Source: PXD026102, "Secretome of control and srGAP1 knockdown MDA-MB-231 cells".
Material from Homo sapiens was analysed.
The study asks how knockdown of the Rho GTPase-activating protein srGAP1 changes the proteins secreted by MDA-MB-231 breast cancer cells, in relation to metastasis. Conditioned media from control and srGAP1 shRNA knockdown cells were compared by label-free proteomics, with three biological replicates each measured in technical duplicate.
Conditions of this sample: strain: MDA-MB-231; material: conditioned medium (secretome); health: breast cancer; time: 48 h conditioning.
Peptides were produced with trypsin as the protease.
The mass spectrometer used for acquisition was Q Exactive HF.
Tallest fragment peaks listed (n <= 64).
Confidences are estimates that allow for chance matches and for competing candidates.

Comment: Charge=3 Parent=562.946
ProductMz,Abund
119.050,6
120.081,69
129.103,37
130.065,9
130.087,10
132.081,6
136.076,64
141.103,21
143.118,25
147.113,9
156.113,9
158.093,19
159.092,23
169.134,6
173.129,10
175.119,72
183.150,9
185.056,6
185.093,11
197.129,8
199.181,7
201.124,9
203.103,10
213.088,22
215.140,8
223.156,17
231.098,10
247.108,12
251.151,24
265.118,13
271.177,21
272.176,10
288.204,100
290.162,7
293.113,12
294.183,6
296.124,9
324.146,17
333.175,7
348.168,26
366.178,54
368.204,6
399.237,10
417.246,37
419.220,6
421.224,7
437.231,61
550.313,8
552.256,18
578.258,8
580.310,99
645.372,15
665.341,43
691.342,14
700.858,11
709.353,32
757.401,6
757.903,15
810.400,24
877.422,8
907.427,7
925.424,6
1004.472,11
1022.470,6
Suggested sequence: LWHLDPDTEYEIR
Confidence: 99%
Mods: none | Elemental formula: C77H111N19O24 | Monoisotopic mass: 1685.8049 Da | Intensity explained: 69% | Backbone bonds with an ion: 10 of 12 | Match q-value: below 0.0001 | Source protein: Receptor-type tyrosine-protein phosphatase kappa (PTPRK, Q15262) | Position in protein: 350-362 | Protein's organism: Homo sapiens | Precursor neutral mass: 1685.816 Da
Assigned peaks: [(175.119, "y1 +R"), (288.204, "y2 +I"), (417.246, "y3 +E"), (580.310, "y4 +Y"), (709.353, "y5 +E"), (810.400, "y6 +T"), (925.424, "y7 +D"), (437.231, "b3 +LWH"), (550.313, "b4 +L"), (665.341, "b5 +D"), (333.175, "b5++"), (877.422, "b7 +PD"), (158.093, "y1-NH3"), (271.177, "y2-NH3"), (399.237, "y3-H2O"), (691.342, "y5-H2O"), (1004.472, "y8-H2O"), (419.220, "b3-H2O"), (272.176, "a2"), (185.093, "int(DP-CO)"), (203.103, "int(TE-CO)"), (213.088, "int(DP)"), (223.156, "int(HL-CO)"), (231.098, "int(TE)"), (251.151, "int(HL)"), (265.118, "int(EY-CO)"), (293.113, "int(EY)"), (324.146, "int(WH)"), (366.178, "int(HLD)"), (552.256, "int(WHLD)"), (136.076, "immonium Y"), (159.092, "immonium W")]